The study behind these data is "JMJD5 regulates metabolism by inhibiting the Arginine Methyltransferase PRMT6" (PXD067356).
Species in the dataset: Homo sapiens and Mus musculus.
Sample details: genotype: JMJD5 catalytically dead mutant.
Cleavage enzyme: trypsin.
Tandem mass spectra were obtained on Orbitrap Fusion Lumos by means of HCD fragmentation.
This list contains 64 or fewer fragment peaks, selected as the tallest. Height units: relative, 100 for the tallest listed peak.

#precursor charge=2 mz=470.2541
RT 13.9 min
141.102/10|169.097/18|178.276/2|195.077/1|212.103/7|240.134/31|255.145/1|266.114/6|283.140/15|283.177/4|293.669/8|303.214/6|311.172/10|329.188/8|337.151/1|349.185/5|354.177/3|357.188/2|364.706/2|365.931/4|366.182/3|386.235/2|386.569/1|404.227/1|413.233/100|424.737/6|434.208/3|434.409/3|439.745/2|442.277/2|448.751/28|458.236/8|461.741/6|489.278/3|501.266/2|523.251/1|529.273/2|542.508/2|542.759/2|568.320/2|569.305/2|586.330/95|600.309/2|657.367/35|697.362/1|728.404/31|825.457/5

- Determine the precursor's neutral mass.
  By the relation M = (m/z − 1.00728) × 2, M is 938.494 Da.

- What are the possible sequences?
  (+43.01)-APAAPADRK
Estimated confidence: fairly confident

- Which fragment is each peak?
  141.10 PA-CO internal, 169.10 PA internal, 212.10 b2, 240.13 PAA internal, 255.15 a3, 283.14 b3, 293.67 y5²⁺, 303.21 y2, 311.17 AAPA internal, 329.19 y6²⁺, 354.18 b4, 364.71 y7²⁺, 404.23 y8-H2O²⁺, 413.23 y8²⁺, 461.74 precursor-NH3²⁺, 489.28 y4, 523.25 PAAPAD internal, 568.32 y5-H2O, 569.31 y5-NH3, 586.33 y5, 657.37 y6, 728.40 y7, 825.46 y8

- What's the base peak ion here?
  m/z 413.233 is due to y8²⁺, that is, the last 8 residues (PAAPADRK), charge 2+.

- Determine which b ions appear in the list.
  b2, b3 and b4.

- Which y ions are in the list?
  y2, y4, y5, y6, y7 and y8.

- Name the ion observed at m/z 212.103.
  Assignment for m/z 212.103: b2, i.e. the first 2 residues (AP), charge 1+.